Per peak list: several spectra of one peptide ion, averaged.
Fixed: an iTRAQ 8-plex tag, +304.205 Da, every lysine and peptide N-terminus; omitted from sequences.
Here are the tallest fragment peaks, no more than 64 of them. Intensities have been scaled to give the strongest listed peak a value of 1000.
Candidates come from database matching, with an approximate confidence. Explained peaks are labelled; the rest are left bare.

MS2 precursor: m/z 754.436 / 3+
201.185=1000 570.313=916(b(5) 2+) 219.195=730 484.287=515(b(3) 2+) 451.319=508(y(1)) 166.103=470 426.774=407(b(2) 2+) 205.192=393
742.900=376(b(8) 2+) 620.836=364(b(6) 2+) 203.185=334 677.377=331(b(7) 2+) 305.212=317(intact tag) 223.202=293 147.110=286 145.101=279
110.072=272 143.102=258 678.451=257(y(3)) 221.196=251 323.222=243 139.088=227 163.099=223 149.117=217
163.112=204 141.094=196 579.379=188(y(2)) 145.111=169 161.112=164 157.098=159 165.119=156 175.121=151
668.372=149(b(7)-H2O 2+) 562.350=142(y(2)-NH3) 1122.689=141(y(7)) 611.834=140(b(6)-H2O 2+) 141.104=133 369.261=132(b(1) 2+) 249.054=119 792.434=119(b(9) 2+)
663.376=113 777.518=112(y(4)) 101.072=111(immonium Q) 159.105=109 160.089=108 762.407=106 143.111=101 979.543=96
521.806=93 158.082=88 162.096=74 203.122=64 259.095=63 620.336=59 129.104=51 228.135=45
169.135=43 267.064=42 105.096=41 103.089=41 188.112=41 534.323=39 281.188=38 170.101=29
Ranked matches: {"KDDGN[+0.9840]TIMVVQK": "confident, 99%"}
PTMs: deamidation on N5; Chemical formula: C77[13C]21H169N24[15N]3O30S; Monoisotopic mass: 2260.2865 Da; Matched intensity: 38%; Bonds covered: 10 of 11

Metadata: Sample origin: Escherichia coli. The method of fragmentation was HCD.